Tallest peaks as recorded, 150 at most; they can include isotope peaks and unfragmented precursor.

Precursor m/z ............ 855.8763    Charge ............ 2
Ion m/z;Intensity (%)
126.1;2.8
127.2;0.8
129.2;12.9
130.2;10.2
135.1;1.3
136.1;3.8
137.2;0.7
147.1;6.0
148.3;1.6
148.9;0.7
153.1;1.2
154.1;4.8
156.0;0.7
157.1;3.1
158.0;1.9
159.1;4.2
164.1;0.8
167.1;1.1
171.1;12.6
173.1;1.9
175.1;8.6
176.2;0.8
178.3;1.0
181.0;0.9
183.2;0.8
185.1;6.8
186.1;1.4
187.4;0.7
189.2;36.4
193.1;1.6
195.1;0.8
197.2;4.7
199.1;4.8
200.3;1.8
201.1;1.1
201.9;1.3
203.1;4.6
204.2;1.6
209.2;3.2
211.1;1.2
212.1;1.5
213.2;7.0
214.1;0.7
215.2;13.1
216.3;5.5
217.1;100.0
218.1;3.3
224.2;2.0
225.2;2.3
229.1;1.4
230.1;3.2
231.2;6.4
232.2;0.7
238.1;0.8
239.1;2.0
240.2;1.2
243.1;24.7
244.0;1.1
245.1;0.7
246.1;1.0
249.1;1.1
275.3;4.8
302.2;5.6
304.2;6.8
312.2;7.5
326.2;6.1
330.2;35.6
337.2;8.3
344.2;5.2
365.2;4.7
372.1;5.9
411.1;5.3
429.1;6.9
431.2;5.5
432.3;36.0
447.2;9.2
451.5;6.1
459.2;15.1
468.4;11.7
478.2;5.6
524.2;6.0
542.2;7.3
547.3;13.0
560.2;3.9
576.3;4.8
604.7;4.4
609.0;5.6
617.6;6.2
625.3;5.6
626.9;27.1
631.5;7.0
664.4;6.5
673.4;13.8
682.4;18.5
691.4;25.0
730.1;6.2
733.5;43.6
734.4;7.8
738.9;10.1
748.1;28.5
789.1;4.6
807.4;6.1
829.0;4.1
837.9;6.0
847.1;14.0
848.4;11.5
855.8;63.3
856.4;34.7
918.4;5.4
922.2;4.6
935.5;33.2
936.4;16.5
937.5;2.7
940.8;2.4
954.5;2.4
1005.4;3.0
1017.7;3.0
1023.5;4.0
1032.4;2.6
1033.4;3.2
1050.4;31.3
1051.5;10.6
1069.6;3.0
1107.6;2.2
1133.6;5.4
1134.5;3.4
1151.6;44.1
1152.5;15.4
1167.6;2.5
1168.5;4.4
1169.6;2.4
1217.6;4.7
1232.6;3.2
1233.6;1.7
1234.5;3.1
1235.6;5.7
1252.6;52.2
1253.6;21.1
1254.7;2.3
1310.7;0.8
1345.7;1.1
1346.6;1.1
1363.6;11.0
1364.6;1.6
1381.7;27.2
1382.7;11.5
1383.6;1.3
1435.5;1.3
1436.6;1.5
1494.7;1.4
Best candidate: SEIETTDSDWDREK, probability 0.99
PTMs: none
Molecular formula: C70H107N19O31
Calculated monoisotopic mass: 1709.7380 Da
Error: +0.0 ppm
Share of listed intensity explained: 62%
Bond coverage: 11 of 13
Source protein: Chaperonin GroEL 1 (groEL1, A0QSS4)
Order not fixed by the main ion series: S1-E2, R12-E13
Labelled peaks: 217.1 is b2, 1252.6 is y10, 1151.6 is y9, 733.5 is y5, 189.2 is a2, 432.3 is y3, 330.2 is b3, 935.5 is y7, 1050.4 is y8, 748.1 is y12(2+), 1381.7 is y11, 626.9 is y10(2+), 691.4 is y11(2+), 1253.6 is y10+i, 682.4 is y11-18(2+), 936.4 is y7+i, 1152.5 is y9+i, 459.2 is b4, 847.1 is parent-18(2+), 547.3 is y4, 129.2 is y1-18, 468.4 is y7(2+), 848.4 is y6, 1382.7 is y11+i, 1363.6 is y11-18, 1051.5 is y8+i, 738.9 is y12-18(2+), 734.4 is y5+i, 312.2 is b3-18, 542.2 is b5-18, 147.1 is y1, 1235.6 is y10-17, 302.2 is a3, 431.2 is a4, 918.4 is y7-17, 1133.6 is y9-18, 199.1 is b2-18, 576.3 is y9(2+), 159.1 is imm(W), 560.2 is b5, 1033.4 is y8-17, 1032.4 is y8-18

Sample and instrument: The sample derives from Mycolicibacterium smegmatis. Sample conditions: material: whole cells; medium: Middlebrook 7H9; time: mid-exponential phase (OD600 0.8); genotype: wild type. Digestion enzyme: trypsin. The instrument used was Orbitrap Fusion. Fragment masses are of low resolution, good to about 0.5 m/z.